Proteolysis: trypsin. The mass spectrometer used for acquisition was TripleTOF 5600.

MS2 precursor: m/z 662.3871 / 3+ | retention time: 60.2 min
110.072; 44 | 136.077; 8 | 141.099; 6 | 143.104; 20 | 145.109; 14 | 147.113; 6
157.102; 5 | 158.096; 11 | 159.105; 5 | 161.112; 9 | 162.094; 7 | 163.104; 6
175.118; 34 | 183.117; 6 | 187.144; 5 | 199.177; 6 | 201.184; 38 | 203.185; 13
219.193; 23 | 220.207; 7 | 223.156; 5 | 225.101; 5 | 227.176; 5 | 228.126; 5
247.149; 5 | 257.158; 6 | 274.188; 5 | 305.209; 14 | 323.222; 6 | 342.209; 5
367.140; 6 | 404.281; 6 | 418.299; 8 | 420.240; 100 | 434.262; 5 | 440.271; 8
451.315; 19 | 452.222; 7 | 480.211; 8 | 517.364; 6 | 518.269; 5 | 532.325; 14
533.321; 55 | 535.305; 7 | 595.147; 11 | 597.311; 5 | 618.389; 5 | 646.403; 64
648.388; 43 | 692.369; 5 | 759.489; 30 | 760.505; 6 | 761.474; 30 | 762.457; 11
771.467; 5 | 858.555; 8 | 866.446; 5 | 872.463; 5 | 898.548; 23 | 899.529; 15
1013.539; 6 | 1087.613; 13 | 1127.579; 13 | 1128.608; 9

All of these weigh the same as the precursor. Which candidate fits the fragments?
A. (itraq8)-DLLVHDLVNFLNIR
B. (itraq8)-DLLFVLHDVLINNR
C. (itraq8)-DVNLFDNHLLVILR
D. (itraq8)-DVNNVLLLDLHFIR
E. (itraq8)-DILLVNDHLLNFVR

E; (itraq8)-DILLVNDHLLNFVR. Per candidate, the matched b and y ions number 4 for A, 4 for B, 2 for C, 2 for D and 13 for E.

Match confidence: high, 99%
Ions assigned:
m/z 110.072: imm. H
m/z 175.118: y1+
m/z 227.176: int(IL)
m/z 257.158: y2-NH3+
m/z 274.188: y2+
m/z 305.209: intact tag
m/z 420.240: b1+
m/z 518.269: y4-NH3+
m/z 533.321: b2+
m/z 535.305: y4+
m/z 646.403: b3+
m/z 648.388: y5+
m/z 759.489: b4+
m/z 761.474: y6+
m/z 858.555: b5+
m/z 1013.539: y8+
m/z 1087.613: b7+
m/z 1127.579: y9+